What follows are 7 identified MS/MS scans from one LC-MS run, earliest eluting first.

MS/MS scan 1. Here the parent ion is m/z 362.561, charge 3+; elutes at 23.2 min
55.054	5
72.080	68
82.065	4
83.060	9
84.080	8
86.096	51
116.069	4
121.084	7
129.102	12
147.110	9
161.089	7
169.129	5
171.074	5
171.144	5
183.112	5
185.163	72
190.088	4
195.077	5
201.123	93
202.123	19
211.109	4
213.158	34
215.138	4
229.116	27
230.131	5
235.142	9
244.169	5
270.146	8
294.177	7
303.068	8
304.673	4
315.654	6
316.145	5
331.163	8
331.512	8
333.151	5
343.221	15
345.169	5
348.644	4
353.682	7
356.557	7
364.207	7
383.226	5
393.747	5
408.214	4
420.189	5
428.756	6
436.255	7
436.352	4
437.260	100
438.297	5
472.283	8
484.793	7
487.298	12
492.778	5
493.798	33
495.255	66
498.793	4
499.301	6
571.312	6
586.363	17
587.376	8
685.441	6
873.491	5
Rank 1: VISTVVSRPK
Estimated confidence: very strong
Runners-up: nothing close
Calculated mass: 1084.6604 Da; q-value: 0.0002
What each peak is: 437.26 [y(8)^2] | 201.12 [internal IS] | 185.16 [a(2)] | 72.08 [immonium V] | 86.10 [immonium L/I] | 213.16 [b(2)] | 493.80 [y(9)^2] | 586.36 [y(5)] | 343.22 [y(6)^2] | 487.30 [y(4)] | 129.10 [y(1)-H2O] | 147.11 [y(1)] | 84.08 [immonium K-NH3] | 356.56 [parent-H2O^3] | 484.79 [y(9)-H2O^2] | 685.44 [y(6)] | 428.76 [y(8)-NH3^2] | 393.75 [y(7)^2] | 183.11 [internal IS-H2O] | 244.17 [y(2)] | 383.23 [b(4)-H2O]

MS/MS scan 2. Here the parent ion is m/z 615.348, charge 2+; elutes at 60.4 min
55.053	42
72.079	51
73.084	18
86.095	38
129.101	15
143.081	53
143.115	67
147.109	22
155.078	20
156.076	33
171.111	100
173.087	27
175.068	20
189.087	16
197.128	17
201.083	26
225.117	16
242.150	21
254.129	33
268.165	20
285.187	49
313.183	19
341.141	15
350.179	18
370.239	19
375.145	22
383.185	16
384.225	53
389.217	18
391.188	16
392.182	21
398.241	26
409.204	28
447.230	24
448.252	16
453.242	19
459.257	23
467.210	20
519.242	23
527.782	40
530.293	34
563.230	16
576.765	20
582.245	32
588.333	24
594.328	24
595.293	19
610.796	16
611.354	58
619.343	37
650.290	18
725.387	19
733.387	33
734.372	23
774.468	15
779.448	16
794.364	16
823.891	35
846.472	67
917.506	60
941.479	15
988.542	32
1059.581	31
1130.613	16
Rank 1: VAAAALNPIDFK
Estimated confidence: very strong
Runners-up: nothing close
Calculated mass: 1228.6816 Da; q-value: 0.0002
What each peak is: 171.11 [b(2)] | 143.12 [a(2)] | 846.47 [y(7)] | 917.51 [y(8)] | 611.35 [b(7)] | 384.23 [b(5)] | 143.08 [internal AA] | 72.08 [immonium V] | 86.10 [immonium L/I] | 619.34 [y(5)] | 530.29 [y(10)^2] | 733.39 [y(6)] | 988.54 [y(9)] | 1059.58 [y(10)] | 409.20 [y(3)] | 594.33 [b(7)-NH3] | 459.26 [y(8)^2] | 392.18 [y(3)-NH3] | 242.15 [b(3)] | 313.18 [b(4)] | 1130.61 [y(11)] | 129.10 [y(1)-H2O]

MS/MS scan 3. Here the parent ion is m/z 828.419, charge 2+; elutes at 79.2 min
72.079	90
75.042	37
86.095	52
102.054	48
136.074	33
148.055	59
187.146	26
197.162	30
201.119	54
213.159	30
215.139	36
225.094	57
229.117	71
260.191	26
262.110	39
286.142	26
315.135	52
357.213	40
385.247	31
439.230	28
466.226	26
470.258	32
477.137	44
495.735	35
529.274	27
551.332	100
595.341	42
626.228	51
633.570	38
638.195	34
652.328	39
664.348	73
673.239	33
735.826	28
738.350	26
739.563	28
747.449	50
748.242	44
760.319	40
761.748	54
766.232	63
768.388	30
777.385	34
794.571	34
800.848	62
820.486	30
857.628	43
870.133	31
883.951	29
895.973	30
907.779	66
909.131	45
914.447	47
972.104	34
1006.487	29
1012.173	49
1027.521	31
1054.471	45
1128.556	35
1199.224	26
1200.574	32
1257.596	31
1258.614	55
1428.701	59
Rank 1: VEGLETLDYFDNLK
Estimated confidence: strong
Runners-up: nothing close
Calculated mass: 1654.8090 Da; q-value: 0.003
What each peak is: 72.08 [immonium V] | 229.12 [b(2)] | 86.10 [immonium L/I] | 102.05 [immonium E] | 357.21 [y(3)-NH3] | 1128.56 [y(9)] | 136.07 [immonium Y] | 1027.52 [y(8)] | 1257.60 [y(10)] | 286.14 [b(3)]

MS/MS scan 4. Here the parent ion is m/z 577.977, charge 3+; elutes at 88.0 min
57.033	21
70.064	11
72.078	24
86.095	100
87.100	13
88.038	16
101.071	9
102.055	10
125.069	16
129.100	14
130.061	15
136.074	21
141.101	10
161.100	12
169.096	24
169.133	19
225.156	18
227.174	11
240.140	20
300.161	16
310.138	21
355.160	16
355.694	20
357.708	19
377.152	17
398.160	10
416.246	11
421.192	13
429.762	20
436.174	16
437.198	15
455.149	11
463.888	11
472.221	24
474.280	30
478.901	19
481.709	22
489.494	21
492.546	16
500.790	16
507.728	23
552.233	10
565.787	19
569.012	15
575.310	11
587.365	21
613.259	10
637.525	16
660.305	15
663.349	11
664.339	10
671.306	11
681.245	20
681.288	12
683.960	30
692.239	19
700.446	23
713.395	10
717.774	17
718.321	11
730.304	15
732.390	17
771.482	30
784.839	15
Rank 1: LPAAADDGYSALLWLR
Estimated confidence: strong
Runners-up: nothing close
Calculated mass: 1730.8992 Da; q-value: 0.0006
What each peak is: 86.10 [immonium L/I] | 474.28 [y(3)] | 771.48 [y(6)] | 700.45 [y(5)] | 587.37 [y(4)] | 136.07 [immonium Y] | 429.76 [y(7)^2] | 88.04 [immonium D] | 87.10 [immonium L/I iso1] | 70.06 [immonium P]

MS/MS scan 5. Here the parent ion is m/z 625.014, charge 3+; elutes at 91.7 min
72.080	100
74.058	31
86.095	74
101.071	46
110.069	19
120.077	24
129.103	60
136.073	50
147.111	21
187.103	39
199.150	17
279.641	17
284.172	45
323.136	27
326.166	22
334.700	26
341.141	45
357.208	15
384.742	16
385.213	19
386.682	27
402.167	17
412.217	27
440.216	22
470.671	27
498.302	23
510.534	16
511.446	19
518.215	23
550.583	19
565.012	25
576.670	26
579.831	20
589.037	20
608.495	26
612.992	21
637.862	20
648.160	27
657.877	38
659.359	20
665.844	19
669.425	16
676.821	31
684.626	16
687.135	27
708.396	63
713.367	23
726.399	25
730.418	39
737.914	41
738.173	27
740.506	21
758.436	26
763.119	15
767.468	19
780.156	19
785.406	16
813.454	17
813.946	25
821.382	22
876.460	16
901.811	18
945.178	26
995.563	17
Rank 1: ETQVTGVYDLVAVLTHK
Estimated confidence: strong
Runners-up: nothing close
Calculated mass: 1871.9993 Da; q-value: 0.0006
What each peak is: 72.08 [immonium V] | 86.10 [immonium L/I] | 708.40 [y(13)^2] | 129.10 [y(1)-H2O] | 136.07 [immonium Y] | 101.07 [immonium Q] | 284.17 [y(2)] | 341.14 [b(3)-H2O] | 657.88 [y(12)^2] | 498.30 [y(4)] | 440.22 [b(4)-H2O] | 147.11 [y(1)] | 579.83 [y(10)^2] | 767.47 [y(7)] | 110.07 [immonium H] | 385.21 [y(3)] | 813.45 [y(15)-NH3^2]

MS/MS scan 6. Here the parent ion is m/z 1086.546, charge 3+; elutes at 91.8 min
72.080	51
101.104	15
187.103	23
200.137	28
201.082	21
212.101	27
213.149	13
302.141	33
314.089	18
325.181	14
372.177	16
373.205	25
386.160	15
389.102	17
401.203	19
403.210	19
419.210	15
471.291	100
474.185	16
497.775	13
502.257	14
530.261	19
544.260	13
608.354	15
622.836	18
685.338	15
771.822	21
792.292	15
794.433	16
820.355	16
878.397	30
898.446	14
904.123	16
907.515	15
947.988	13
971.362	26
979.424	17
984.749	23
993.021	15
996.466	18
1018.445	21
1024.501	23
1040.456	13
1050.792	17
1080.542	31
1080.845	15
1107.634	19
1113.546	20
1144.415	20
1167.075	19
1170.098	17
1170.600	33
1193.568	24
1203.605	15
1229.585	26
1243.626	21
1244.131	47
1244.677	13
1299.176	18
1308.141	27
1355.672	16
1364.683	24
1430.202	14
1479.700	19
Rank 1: VSDVELEFLTGSDKIDDESALSLWHPNLK
Estimated confidence: strong
Runners-up: nothing close
Calculated mass: 3256.6140 Da; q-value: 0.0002
What each peak is: 471.29 [y(4)] | 72.08 [immonium V] | 1244.13 [y(22)^2 iso1] | 1170.60 [y(21)^2 iso1] | 1080.54 [parent-H2O^3] | 1308.14 [y(23)^2] | 373.21 [a(4)] | 1364.68 [y(24)^2] | 1243.63 [y(22)^2] | 1113.55 [y(20)^2] | 401.20 [b(4)] | 1107.63 [y(9)] | 1167.08 [b(22)-H2O^2] | 1170.10 [y(21)^2] | 1355.67 [y(24)-H2O^2] | 372.18 [internal ELE] | 794.43 [y(6)] | 608.35 [y(5)] | 907.52 [y(7)] | 497.78 [y(8)^2]

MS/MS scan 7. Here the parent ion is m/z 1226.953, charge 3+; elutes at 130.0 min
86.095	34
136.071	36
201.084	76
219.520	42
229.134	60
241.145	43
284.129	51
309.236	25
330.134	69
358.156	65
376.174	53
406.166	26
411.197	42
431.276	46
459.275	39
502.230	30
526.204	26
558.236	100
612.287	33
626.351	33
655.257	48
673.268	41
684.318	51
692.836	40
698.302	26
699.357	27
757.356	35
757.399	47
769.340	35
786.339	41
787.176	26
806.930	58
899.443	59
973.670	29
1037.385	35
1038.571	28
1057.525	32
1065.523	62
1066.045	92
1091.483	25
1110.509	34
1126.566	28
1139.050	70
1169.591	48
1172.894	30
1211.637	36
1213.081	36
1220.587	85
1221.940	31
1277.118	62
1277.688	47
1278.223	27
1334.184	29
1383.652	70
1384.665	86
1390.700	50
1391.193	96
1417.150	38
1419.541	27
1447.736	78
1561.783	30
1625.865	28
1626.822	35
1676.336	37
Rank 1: EAEVEDLLNLLYFGSLFDVKPQSDFTSTMLTR
Estimated confidence: strong
Runners-up: nothing close
Calculated mass: 3677.8175 Da; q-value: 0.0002
What each peak is: 558.24 [b(5)] | 1391.19 [y(24)^2 iso1] | 1384.67 [b(12)-H2O] | 1220.59 [y(21)^2] | 201.08 [b(2)] | 1383.65 [y(12)] | 1139.05 [y(20)^2] | 330.13 [b(3)] | 358.16 [internal EVE] | 1277.12 [y(22)^2] | 1065.52 [y(19)^2] | 899.44 [b(8)] | 1390.70 [y(24)^2] | 655.26 [b(6)-H2O] | 673.27 [b(6)] | 786.34 [b(7)] | 86.10 [immonium L/I] | 1126.57 [b(10)]

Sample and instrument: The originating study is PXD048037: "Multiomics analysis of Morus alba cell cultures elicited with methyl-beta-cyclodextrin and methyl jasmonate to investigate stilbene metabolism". In terms of species, the sample is from Morus alba. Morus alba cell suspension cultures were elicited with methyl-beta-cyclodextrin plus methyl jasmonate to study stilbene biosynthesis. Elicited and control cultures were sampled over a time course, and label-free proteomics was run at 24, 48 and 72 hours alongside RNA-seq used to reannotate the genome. Experimental condition: material: suspension culture cells; extract: total protein, phenol extraction, tryptic digest; time: 24 h. The peptides result from digestion with trypsin. Acquisition details: instrument 6550 iFunnel Q-TOF LC/MS, fragmentation CID.